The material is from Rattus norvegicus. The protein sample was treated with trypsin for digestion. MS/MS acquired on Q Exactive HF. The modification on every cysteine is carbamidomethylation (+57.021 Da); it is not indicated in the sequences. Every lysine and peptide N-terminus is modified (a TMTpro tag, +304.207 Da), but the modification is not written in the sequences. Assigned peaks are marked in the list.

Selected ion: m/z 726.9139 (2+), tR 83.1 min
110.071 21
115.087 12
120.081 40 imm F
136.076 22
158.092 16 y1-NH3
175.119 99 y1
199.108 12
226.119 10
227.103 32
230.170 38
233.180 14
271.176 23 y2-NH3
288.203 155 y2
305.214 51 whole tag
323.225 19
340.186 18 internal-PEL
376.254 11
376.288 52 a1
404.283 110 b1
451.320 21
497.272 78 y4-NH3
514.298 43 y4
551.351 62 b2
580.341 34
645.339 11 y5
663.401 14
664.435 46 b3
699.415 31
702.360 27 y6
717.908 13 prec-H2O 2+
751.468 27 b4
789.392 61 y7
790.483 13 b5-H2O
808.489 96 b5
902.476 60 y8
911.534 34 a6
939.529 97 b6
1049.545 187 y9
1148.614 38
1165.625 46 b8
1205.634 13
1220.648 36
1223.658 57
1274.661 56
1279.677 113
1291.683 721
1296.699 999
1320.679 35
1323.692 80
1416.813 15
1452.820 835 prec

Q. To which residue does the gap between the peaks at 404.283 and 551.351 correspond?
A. Difference 147.068, in line with phenylalanine (F) (residue mass 147.068).

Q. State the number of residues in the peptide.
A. The peptide has 10 residues.

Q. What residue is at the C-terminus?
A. It is arginine (R).

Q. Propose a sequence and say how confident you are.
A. VFLSGMPELR, 99%

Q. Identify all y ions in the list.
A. y1, y2, y4, y5, y6, y7, y8 and y9.

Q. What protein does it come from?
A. AP-1 complex subunit mu-2 (Ap1m2, D3ZRP6), residues 202 to 211 (shared; other genes: 2).